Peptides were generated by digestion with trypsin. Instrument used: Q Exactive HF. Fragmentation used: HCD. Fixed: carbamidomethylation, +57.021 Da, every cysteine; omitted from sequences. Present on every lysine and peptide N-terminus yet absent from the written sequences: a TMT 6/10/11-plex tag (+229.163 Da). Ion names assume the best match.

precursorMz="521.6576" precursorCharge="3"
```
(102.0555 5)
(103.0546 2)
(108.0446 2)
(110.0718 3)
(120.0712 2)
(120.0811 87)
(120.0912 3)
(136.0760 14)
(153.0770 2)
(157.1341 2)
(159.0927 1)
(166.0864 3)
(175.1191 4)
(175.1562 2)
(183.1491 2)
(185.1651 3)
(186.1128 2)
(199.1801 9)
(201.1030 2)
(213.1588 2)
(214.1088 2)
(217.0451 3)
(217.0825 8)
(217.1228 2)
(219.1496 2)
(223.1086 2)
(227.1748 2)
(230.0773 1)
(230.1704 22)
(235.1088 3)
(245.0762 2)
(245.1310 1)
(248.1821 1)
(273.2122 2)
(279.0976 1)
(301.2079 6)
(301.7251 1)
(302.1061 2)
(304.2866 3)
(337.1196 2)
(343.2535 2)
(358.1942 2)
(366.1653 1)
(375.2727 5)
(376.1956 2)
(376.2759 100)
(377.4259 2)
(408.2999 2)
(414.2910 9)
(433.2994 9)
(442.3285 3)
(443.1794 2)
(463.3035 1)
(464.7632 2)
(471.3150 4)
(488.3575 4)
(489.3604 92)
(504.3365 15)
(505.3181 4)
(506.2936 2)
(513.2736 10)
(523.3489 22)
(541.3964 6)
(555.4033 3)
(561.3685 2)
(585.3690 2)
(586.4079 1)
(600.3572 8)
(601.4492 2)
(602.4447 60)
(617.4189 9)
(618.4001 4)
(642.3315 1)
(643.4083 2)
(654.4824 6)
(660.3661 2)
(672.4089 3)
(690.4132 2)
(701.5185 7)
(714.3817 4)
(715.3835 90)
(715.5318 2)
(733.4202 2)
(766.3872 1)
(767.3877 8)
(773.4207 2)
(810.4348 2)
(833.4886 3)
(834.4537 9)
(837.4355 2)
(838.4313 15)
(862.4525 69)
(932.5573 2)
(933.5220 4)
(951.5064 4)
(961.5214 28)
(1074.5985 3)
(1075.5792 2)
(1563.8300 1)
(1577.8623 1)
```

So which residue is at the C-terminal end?
Residue: lysine (K).

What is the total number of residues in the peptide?
The peptide is 10 residues long.

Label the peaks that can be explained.
102.0555 (imm E), 120.0811 (imm F), 185.1651 (int. VL-CO), 199.1801 (int. LL-CO), 213.1588 (int. VL), 217.0825 (int. ED-CO), 227.1748 (int. LL), 230.1704 (whole tag), 245.0762 (int. ED), 273.2122 (a1), 301.2079 (b1), 301.7251 (y3^2+), 376.2759 (y1), 414.2910 (b2), 471.3150 (b3), 489.3604 (y2), 600.3572 (b4), 602.4447 (y3), 701.5185 (y4), 715.3835 (b5), 834.4537 (a6), 862.4525 (b6), 933.5220 (a7), 961.5214 (b7), 1074.5985 (b8)

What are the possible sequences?
AIGEDFVLLK - almost certain

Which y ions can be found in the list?
y1, y2, y3 and y4.